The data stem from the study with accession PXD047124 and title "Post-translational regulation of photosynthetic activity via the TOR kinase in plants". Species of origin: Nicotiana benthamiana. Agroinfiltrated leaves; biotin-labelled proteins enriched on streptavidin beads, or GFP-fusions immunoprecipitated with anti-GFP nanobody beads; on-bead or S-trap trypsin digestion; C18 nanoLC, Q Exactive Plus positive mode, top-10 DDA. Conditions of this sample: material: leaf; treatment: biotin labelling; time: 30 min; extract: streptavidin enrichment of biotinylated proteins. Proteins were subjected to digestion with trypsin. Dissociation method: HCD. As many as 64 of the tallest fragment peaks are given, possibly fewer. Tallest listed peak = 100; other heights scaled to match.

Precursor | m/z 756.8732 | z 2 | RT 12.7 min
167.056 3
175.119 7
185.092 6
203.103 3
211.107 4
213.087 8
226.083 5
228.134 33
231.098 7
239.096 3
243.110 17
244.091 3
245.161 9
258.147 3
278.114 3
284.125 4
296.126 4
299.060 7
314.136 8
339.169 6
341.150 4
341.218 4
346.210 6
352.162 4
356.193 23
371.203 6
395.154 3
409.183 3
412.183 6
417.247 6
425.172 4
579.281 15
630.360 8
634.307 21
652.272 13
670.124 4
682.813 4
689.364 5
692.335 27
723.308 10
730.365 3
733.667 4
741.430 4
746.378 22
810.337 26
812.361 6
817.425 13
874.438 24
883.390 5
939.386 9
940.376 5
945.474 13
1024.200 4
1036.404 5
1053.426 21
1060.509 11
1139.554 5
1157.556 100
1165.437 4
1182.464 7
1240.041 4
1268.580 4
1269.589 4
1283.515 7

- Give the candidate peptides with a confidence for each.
  INQPDAGAGGSQAAQK
Posterior probability: 99%
Close rivals: n/a

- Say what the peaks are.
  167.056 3 unassigned
175.119 7 unassigned
185.092 6 internal PD-28
203.103 3 unassigned
211.107 4 b2-17
213.087 8 internal PD
226.083 5 unassigned
228.134 33 b2
231.098 7 unassigned
239.096 3 unassigned
243.110 17 internal NQ
244.091 3 internal DAG
245.161 9 unassigned
258.147 3 y2-17
278.114 3 unassigned
284.125 4 internal PDA
296.126 4 unassigned
299.060 7 unassigned
314.136 8 unassigned
339.169 6 b3-17
341.150 4 unassigned
341.218 4 unassigned
346.210 6 y3
352.162 4 unassigned
356.193 23 b3
371.203 6 unassigned
395.154 3 unassigned
409.183 3 unassigned
412.183 6 internal QPDA
417.247 6 y4
425.172 4 unassigned
579.281 15 y13^2
630.360 8 unassigned
634.307 21 y14-18^2
652.272 13 unassigned
670.124 4 unassigned
682.813 4 unassigned
689.364 5 y7
692.335 27 unassigned
723.308 10 unassigned
730.365 3 unassigned
733.667 4 unassigned
741.430 4 unassigned
746.378 22 y8
810.337 26 unassigned
812.361 6 unassigned
817.425 13 y9
874.438 24 y10
883.390 5 unassigned
939.386 9 unassigned
940.376 5 unassigned
945.474 13 y11
1024.200 4 unassigned
1036.404 5 unassigned
1053.426 21 unassigned
1060.509 11 y12
1139.554 5 y13-18
1157.556 100 y13
1165.437 4 unassigned
1182.464 7 unassigned
1240.041 4 unassigned
1268.580 4 y14-17
1269.589 4 y14-17 M+1
1283.515 7 unassigned